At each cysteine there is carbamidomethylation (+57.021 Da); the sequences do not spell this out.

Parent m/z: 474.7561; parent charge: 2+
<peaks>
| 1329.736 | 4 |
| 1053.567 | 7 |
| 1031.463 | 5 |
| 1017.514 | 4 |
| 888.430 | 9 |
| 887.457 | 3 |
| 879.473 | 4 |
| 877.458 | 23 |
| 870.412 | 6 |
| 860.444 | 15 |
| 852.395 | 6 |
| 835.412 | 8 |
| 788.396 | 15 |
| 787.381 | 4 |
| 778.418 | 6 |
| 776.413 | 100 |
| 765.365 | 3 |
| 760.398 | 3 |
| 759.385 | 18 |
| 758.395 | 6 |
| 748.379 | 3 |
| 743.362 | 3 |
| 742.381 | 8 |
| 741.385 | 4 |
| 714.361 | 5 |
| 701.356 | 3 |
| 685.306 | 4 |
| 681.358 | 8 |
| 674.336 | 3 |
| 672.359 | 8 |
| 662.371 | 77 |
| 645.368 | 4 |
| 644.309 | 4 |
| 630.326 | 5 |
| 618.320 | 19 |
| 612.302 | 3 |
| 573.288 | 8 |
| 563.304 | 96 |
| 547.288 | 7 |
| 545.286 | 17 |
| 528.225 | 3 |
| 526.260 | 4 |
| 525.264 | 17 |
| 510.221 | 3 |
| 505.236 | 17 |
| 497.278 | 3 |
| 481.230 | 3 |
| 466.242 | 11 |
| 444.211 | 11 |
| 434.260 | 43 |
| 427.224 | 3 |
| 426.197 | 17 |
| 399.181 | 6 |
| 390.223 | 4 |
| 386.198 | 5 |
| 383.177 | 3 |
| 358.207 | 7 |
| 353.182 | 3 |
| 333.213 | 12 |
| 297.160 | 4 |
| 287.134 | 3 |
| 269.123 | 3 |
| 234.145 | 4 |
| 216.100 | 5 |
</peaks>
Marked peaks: y_2 (234.145) | y_3 (333.213) | y_4 (434.260) | y_5 (563.304) | y_6 (662.371) | y_7 (776.413) | y_8 (877.458) | b_3 (287.134) | b_4 (386.198) | y_5-H2O (545.286) | y_7-H2O (758.395) | y_7-NH3 (759.385) | b_3-H2O (269.123) | a_4 (358.207) | prec-NH3(2+) (466.242) | internal TNVE (444.211)
Best match: ATNVETVSK - 0.99
Modified residues: none; Bond coverage: 7 of 8; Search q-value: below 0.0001; Measured neutral mass: 947.498 Da; Order not shown by the fragments: S8-K9

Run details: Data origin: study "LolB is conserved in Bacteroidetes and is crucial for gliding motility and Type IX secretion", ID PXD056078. The sample comes from Flavobacterium johnsoniae. Protein digestion was performed with trypsin. Recorded on timsTOF Pro.